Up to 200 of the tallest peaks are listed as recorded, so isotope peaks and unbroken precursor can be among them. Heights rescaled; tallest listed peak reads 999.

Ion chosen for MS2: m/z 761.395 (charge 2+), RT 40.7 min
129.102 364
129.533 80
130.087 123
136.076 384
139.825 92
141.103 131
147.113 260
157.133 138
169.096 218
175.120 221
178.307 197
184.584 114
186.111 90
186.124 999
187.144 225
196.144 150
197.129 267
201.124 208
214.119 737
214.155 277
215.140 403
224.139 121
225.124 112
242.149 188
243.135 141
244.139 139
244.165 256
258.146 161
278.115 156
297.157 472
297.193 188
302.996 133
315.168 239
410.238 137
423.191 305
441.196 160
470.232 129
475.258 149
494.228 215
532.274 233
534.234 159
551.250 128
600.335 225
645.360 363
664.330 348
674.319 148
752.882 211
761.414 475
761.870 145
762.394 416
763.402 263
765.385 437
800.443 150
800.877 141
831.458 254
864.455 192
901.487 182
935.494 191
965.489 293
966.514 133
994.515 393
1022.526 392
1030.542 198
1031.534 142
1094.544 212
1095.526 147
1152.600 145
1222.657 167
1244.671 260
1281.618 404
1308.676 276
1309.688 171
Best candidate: NVTLETTVIQM[Oxidation]EK
Confidence: confident, 98%
Lower-ranked matches: none found
Modifications: oxidation on M11; Calculated mass: 1520.7756 Da; Bonds covered: 9 of 12; Order taken from the database: N1-V2, T7-V8, M11-E12
Annotation:
147.113: y1+
423.191: y3+
551.250: y4+
664.330: y5+
864.455: y7+
965.489: y8+
1094.544: y9+
1308.676: y11+
214.119: b2+
315.168: b3+
129.102: y1-H2O+
130.087: y1-NH3+
258.146: y2-H2O+
600.335: y5-CH4SO+
1030.542: y9-CH4SO+
1244.671: y11-CH4SO+
297.157: b3-H2O+
410.238: b4-H2O+
186.124: a2+
752.882: prec-NH3++
1309.688: y11+ isotope

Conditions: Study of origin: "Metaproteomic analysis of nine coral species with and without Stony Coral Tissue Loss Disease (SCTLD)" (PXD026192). Conditions of this sample: organism: Pseudodiploria strigosa; material: coral nubbin (tissue with skeleton). The protein sample was treated with trypsin for digestion. Instrument = Orbitrap Fusion Lumos.